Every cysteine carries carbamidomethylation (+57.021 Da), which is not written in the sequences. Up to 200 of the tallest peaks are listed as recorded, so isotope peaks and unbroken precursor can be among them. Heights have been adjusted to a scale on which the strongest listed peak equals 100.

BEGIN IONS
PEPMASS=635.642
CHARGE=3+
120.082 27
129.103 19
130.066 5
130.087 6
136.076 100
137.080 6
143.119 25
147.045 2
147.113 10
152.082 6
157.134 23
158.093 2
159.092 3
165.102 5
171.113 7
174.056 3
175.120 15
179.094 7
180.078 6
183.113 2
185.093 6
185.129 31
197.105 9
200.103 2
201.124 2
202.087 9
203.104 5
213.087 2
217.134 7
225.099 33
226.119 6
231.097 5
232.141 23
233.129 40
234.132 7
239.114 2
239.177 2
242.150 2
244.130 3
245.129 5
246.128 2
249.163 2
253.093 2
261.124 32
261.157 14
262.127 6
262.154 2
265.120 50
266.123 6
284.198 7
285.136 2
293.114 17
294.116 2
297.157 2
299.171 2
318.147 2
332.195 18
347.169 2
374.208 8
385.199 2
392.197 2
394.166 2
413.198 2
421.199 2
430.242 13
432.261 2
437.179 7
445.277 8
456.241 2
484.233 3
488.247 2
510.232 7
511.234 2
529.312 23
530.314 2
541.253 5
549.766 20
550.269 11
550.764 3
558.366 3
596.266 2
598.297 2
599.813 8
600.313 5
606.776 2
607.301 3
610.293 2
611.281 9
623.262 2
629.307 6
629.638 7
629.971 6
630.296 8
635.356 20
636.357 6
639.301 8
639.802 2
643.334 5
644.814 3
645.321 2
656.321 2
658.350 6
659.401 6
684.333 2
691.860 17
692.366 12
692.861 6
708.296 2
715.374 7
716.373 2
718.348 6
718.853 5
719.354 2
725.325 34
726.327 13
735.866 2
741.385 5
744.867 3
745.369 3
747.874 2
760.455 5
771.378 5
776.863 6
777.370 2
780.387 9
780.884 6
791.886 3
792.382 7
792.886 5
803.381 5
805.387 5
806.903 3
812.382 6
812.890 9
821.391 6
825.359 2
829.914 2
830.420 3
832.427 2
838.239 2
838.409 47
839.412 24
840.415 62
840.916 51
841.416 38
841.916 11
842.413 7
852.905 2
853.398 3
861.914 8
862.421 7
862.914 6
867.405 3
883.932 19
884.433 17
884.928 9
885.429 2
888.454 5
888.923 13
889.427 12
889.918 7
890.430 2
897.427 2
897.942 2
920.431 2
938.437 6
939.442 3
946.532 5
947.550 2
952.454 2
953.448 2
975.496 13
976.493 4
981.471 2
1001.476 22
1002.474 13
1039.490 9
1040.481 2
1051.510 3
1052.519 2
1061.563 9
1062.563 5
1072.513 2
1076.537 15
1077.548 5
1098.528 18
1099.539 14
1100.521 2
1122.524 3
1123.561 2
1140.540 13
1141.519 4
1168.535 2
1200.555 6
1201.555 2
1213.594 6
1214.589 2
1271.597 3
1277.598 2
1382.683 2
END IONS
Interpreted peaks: y1 +K at 147.113, y2 +N at 261.157, y3 +A at 332.195, y4 +I at 445.277, y5 +L at 558.366, y6 +T at 659.401, y7 +T at 760.455, y8 +W at 946.532, y9 +D at 1061.563, y10++ +H at 599.813, y11++ +S at 643.334, y12 +P at 1382.683, y12++ at 691.860, y14++ +TE at 806.903, b2 +YE at 293.114, b3 +T at 394.166, y1-H2O at 129.103, y1-NH3 at 130.087, y2-NH3 at 244.130, y13-NH3++ at 747.874, a2 at 265.120, int. IAN at 299.171, int. PSHD at 437.179, int. PSHDW at 623.262, Y immonium at 136.076, W immonium at 159.092, Y immonium isotope at 137.080, a2 isotope at 266.123, b2 isotope at 294.116, y10++ isotope at 600.313, y12++ isotope at 692.366, y9 isotope at 1062.563
Potential peptides: {"YETEPSHDWTTLIANK": "very strong"}
Formula: C85H125N21O29 | Bonds covered: 14 of 15 | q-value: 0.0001 | Neutral mass: 1903.904 Da | Stretches of unproven order: Y1-E2

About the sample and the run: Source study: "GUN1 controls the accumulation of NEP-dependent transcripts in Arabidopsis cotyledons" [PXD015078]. The origin of the sample is Arabidopsis thaliana. Sample conditions: strain: Col-0; genotype: wild type; material: seedlings (cotyledons); treatment: none (no lincomycin); time: 6 days after sowing; extract: soluble protein fraction. Protease for the digest: trypsin. Source instrument: Q Exactive.